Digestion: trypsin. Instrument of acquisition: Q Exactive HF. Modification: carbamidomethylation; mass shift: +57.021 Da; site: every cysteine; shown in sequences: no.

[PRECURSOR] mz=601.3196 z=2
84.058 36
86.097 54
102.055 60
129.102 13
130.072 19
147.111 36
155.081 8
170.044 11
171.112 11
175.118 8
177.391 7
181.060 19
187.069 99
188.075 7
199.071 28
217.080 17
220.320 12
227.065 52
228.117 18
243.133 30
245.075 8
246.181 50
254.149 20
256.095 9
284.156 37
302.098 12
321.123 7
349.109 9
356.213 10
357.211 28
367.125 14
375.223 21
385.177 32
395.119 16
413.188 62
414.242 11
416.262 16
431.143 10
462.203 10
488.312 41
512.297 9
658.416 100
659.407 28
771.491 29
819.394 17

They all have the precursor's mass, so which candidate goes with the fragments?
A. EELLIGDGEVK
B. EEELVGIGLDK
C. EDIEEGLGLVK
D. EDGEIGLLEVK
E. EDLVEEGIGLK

It is D, EDGEIGLLEVK.

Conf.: very strong, 99%
Labelled peaks:
immonium L/I 86.097
a1 102.055
y1-H2O 129.102
y1 147.111
internal IG 171.112
a2 217.080
b2-H2O 227.065
internal EI 243.133
b2 245.075
y2 246.181
b3 302.098
y3-H2O 357.211
y3 375.223
b4 431.143
y4 488.312
y6 658.416
y7 771.491